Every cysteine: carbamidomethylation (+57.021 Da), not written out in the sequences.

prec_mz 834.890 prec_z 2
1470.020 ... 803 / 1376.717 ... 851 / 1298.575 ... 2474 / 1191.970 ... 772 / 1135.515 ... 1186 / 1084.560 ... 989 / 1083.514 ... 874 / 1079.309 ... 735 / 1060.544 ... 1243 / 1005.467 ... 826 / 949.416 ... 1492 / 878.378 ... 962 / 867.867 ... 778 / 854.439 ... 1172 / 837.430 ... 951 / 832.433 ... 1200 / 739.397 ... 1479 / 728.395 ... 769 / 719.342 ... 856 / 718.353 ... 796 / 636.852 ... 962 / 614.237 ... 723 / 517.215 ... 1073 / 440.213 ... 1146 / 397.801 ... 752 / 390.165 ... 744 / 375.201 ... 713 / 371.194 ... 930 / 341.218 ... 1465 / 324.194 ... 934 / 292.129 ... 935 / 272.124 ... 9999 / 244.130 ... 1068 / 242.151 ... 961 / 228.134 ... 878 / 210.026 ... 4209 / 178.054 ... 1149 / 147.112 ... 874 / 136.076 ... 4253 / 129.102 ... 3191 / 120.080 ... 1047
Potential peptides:
1. DGVVYSVACSTHQFV: 90%
Modifications: only the fixed ones | Share of listed intensity explained: 42% | Bond coverage: 6 of 14 | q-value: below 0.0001 | Organism: Caenorhabditis elegans | Observed mass: 1667.765 Da
Interpreted peaks: 120.080 immonium F, 136.076 immonium Y, 244.130 a3, 272.124 b3, 371.194 b4, 375.201 y3-H2O, 718.353 y6, 878.378 y7, 949.416 y8, 1135.515 y10, 1298.575 y11

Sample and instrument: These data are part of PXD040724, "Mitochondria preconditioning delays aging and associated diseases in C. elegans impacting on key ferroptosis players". Sample origin: Caenorhabditis elegans. About 4000 worms per sample lysed with a TissueLyser II, in-solution tryptic digestion, micro-SPE clean-up, LC-MS/MS on a Q Exactive. The sample: material: whole worms; extract: tryptic digest of worm lysate. Enzyme: trypsin. Instrument: Q Exactive.